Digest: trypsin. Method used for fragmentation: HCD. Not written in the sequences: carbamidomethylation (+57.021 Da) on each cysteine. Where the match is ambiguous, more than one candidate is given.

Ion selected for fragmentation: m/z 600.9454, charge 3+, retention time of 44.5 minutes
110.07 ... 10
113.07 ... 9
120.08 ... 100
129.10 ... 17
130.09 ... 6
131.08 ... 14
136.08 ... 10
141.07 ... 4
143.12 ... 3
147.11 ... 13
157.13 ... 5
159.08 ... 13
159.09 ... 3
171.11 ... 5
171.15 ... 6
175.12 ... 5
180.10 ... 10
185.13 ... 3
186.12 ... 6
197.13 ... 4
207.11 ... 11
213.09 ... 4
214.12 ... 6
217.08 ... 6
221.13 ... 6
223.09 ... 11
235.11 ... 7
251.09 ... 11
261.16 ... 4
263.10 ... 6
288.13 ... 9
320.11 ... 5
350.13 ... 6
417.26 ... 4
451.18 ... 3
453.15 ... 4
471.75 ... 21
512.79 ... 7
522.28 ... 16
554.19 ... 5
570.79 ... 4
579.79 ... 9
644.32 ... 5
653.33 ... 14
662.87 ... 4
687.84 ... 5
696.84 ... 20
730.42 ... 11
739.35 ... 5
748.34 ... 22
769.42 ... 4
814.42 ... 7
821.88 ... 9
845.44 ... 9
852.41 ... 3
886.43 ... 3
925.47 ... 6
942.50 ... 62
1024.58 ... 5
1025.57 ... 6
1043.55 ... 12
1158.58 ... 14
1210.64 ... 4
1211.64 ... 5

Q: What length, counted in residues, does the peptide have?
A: A total of 15 residues.

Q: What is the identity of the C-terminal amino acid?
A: That is lysine (K).

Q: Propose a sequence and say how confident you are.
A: TFCSFDTPDEAIRNK
Probability: 99%

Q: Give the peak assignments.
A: 120.08 imm(F), 129.10 y1-H2O, 130.09 y1-NH3, 131.08 y2++, 147.11 y1, 157.13 int AI-CO, 185.13 int AI, 207.11 int SF-CO, 213.09 int PD, 217.08 int DT, 221.13 a2, 235.11 int SF, 261.16 y2, 263.10 int FD, 350.13 int SFD, 417.26 y3, 451.18 int SFDT, 471.75 y8++, 522.28 y9++, 570.79 y10-H2O++, 579.79 y10++, 644.32 y11-H2O++, 653.33 y11++, 687.84 y12-H2O++, 696.84 y12++, 730.42 y6, 925.47 y8-NH3, 942.50 y8, 1043.55 y9, 1158.58 y10

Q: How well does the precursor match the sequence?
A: m/z calculated: 600.9456. Resulting error: -0.3 ppm.